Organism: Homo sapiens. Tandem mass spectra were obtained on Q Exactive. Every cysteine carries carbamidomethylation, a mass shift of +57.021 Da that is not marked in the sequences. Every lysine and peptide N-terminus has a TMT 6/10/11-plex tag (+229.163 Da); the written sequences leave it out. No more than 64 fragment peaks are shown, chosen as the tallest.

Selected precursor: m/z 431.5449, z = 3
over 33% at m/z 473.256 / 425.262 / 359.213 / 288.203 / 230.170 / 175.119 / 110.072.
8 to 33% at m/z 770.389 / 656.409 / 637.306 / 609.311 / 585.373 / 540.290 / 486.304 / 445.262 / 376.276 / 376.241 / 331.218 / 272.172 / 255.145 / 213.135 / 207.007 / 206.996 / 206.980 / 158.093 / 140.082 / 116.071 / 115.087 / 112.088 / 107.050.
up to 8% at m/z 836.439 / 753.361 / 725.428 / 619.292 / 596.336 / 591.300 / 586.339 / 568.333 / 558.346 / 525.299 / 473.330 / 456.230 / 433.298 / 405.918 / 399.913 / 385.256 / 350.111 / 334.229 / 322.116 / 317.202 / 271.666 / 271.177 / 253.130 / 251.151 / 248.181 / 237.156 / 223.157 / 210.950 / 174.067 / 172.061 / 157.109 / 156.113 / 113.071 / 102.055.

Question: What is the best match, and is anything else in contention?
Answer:
- ENLS(+79.97)DHLR (firm, 99%)

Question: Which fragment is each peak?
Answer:
Imm-H: 110.072
y1: 175.119
y2: 288.203
b2: 473.256
y3: 425.262
b1: 359.213
whole tag: 230.170
a2: 445.262
Imm-R-17: 112.088
a1: 331.218
b5-98: 770.389
y1-17: 158.093
y5-98: 609.311
y3^2: 213.135
y4: 540.290
Imm-E: 102.055
y2-17: 271.177
internal-HL-28: 223.157
b3: 586.339
a3: 558.346
internal-HL: 251.151
b3-18: 568.333
y1-18: 157.109
b2-17: 456.230
y7-98: 836.439

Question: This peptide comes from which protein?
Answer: NK-tumor recognition protein (NKTR, P30414), residues 863 to 870.

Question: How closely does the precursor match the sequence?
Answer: The calculated value is m/z 431.5448, and the resulting error is +0.3 ppm.

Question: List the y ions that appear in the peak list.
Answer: y1, y2, y3 and y4.